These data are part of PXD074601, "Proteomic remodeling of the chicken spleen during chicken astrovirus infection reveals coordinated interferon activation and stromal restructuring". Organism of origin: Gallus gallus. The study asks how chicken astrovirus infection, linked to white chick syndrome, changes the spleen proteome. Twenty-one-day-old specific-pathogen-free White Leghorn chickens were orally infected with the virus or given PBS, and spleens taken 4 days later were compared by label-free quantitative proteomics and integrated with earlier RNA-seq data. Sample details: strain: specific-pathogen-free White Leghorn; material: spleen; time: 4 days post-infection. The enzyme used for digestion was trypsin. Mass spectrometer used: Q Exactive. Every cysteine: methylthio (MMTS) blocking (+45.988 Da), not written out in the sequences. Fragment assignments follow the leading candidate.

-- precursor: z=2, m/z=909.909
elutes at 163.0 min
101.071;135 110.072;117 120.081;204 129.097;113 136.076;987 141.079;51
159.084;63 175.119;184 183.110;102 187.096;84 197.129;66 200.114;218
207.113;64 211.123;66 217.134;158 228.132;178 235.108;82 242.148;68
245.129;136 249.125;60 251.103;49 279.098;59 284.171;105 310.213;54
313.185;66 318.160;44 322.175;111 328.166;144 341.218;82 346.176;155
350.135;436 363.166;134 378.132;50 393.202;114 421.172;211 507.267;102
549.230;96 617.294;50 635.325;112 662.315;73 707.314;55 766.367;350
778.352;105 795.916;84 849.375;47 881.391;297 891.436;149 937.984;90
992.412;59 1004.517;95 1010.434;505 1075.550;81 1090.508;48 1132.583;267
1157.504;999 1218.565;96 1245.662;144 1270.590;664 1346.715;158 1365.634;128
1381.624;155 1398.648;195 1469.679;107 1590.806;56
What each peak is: immonium Q 101.07 | immonium F 120.08 | immonium Y 136.08 | y1 175.12 | int(YA-28) 207.11 | int(YA) 235.11 | int(QL) 242.15 | int(DY-28) 251.10 | int(DY) 279.10 | int(AQL) 313.19 | b3 350.14 | int(YAQ) 363.17 | b4 421.17 | y4 507.27 | b5 549.23 | y5 635.33 | b6 662.32 | y6 766.37 | y7 881.39 | y8 1010.43 | y9 1157.50 | y10 1270.59 | y11-17 1381.62 | y11 1398.65 | y12 1469.68
Likeliest peptide: ADYAQLFEDMQNAFR (99%)
Mods: none | Molecular formula: C80H115N21O26S | Monoisotopic mass: 1817.8043 Da | Share of listed intensity explained: 61% | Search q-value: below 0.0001 | From protein: V-type proton ATPase catalytic subunit A (ATP6V1A, Q90647) | Protein positions: 599-613 | Measured neutral mass: 1817.803 Da | Order taken from the database: A1-Y3, N12-F14
Probable co-eluting peptide: LNPFTLGAIIAMYEHK, 2+, precursor 909.49. Ions: y2 284.17 | y5 707.31 | y6 778.35 | y7 891.44 | y8 1004.52 | y10 1132.58 | y11 1245.66 | y12 1346.72